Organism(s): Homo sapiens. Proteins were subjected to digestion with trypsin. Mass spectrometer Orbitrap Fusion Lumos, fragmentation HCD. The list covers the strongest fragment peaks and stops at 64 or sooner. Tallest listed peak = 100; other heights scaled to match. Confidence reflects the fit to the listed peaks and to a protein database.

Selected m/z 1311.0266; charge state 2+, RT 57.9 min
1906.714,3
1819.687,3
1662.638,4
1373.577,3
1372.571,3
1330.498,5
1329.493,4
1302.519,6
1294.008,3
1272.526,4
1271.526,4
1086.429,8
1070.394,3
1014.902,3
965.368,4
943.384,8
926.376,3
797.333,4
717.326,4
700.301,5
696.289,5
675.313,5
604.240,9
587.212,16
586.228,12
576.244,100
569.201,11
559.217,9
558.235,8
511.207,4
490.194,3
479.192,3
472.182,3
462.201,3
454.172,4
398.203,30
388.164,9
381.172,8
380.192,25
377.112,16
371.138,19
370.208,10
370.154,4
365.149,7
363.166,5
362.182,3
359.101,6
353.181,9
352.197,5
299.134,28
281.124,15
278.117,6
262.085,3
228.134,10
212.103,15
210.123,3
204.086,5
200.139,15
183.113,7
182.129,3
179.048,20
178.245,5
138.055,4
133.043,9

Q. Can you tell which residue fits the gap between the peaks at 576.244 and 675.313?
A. The gap amounts to 99.069; the matching residue is valine (V) at residue mass 99.068.

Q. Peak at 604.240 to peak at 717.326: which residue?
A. The peaks are 113.086 apart, matching leucine or isoleucine (L/I) with residue mass 113.084.

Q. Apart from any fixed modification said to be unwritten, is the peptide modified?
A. Yes, report carbamidomethylation on C3, carbamidomethylation on C9, carbamidomethylation on C16 and carbamidomethylation on C22.

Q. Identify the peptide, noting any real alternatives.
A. QVC[Carbamidomethyl]TDINEC[Carbamidomethyl]ETGQHNC[Carbamidomethyl]VPNSVC[Carbamidomethyl]
Certainty: 99%

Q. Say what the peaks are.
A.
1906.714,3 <?>
1819.687,3 <?>
1662.638,4 <?>
1373.577,3 <y12 isotope>
1372.571,3 <y12>
1330.498,5 <?>
1329.493,4 <?>
1302.519,6 <prec-NH3^2+>
1294.008,3 <?>
1272.526,4 <y11 isotope>
1271.526,4 <y11>
1086.429,8 <?>
1070.394,3 <?>
1014.902,3 <b17-NH3^2+>
965.368,4 <b16-NH3^2+>
943.384,8 <b8-NH3>
926.376,3 <?>
797.333,4 <?>
717.326,4 <b6>
700.301,5 <b6-NH3>
696.289,5 <?>
675.313,5 <y6>
604.240,9 <b5>
587.212,16 <b5-NH3>
586.228,12 <b5-H2O>
576.244,100 <y5>
569.201,11 <?>
559.217,9 <y5-NH3>
558.235,8 <y5-H2O>
511.207,4 <int. HNC[Carbamidomethyl]V>
490.194,3 <int. C[Carbamidomethyl]TDI>
479.192,3 <y4>
472.182,3 <b4-NH3>
462.201,3 <?>
454.172,4 <?>
398.203,30 <int. VPNS>
388.164,9 <b3>
381.172,8 <?>
380.192,25 <?>
377.112,16 <int. C[Carbamidomethyl]TD>
371.138,19 <b3-NH3>
370.208,10 <?>
370.154,4 <b3-H2O>
365.149,7 <y3>
363.166,5 <?>
362.182,3 <?>
359.101,6 <int. C[Carbamidomethyl]TD-H2O>
353.181,9 <?>
352.197,5 <?>
299.134,28 <int. PNS>
281.124,15 <int. PNS-H2O>
278.117,6 <y2>
262.085,3 <int. C[Carbamidomethyl]T>
228.134,10 <b2>
212.103,15 <int. PN>
210.123,3 <b2-H2O>
204.086,5 <?>
200.139,15 <a2>
183.113,7 <?>
182.129,3 <?>
179.048,20 <y1>
178.245,5 <?>
138.055,4 <?>
133.043,9 <imm(C(cam))>

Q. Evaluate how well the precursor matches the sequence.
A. Against the calculated m/z of 1311.0278, the error is -0.9 ppm.

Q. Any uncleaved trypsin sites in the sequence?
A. There are none.